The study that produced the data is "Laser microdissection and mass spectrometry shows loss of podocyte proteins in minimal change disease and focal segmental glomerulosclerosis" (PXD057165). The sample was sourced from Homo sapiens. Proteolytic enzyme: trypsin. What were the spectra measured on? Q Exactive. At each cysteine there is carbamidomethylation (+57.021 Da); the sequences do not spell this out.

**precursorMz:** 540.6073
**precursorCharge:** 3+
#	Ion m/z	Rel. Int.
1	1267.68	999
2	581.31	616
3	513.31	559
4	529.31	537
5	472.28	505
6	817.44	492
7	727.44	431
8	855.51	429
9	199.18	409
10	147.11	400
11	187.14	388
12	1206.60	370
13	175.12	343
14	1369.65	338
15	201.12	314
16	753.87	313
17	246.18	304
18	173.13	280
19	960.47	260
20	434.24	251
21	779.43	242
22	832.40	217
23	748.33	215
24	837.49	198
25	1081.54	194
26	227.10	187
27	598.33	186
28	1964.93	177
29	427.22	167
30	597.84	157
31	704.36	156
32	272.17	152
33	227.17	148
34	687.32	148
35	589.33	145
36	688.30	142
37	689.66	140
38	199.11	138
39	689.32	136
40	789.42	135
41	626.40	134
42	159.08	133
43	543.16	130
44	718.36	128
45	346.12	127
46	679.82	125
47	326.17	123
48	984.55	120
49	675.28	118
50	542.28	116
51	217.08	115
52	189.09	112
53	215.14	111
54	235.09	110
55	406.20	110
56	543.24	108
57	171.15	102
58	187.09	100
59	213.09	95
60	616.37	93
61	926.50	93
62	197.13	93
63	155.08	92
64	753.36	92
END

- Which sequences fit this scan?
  {"LHYFVQNHFTSAR": "confident, 99%"}

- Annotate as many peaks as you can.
  175.12 y1 | 434.24 y4 | 581.31 y5 | 718.36 y6 | 832.40 y7 | 960.47 y8 | 1206.60 y10 | 1369.65 y11 | 753.87 y12++

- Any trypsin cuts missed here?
  There are none.

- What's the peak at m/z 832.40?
  At m/z 832.40: y7, corresponding to the last 7 residues (NHFTSAR), charge 1+.